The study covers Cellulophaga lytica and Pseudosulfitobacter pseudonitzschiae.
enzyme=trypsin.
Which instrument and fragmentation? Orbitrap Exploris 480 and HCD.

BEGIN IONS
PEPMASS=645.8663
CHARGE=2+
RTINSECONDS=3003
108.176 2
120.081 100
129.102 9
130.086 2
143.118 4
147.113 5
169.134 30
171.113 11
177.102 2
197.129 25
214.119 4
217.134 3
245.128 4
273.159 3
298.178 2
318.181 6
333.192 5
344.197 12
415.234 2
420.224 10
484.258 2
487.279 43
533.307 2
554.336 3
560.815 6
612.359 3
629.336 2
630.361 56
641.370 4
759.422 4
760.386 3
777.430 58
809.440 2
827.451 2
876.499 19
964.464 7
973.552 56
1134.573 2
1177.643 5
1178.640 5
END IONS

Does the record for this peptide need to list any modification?
None.

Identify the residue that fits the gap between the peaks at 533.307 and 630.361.
It works out to 97.054, which fits proline (P) (residue mass 97.053).

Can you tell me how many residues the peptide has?
11 residues.

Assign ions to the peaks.
147.11 y1, 333.19 y2, 420.22 y3, 533.31 y4, 630.36 y5, 777.43 y6, 876.50 y7, 973.55 y8, 487.28 y8^2, 560.82 y9^2, 1177.64 y10, 171.11 b2, 318.18 b3, 415.23 b4, 129.10 y1-H2O, 130.09 y1-NH3, 759.42 y6-H2O, 143.12 a2, 169.13 int PV-CO, 197.13 int PV, 217.13 int FP-CO, 245.13 int FP, 298.18 int PLS, 344.20 int FPV, 484.26 int PLSW, 554.34 int PVFPL, 641.37 int PVFPLS, 120.08 imm F, 1178.64 y10 iso1

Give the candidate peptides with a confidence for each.
LGFPVFPLSWK
Estimated confidence: 0.99

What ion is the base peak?
m/z 120.081 represents imm F, namely the immonium ion of phenylalanine.

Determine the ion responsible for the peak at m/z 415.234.
Ion b4 is the peak at m/z 415.234: the first 4 residues (LGFP), charge 1+.

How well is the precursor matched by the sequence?
Calc. m/z 645.8659, error +0.6 ppm.

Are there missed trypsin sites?
No.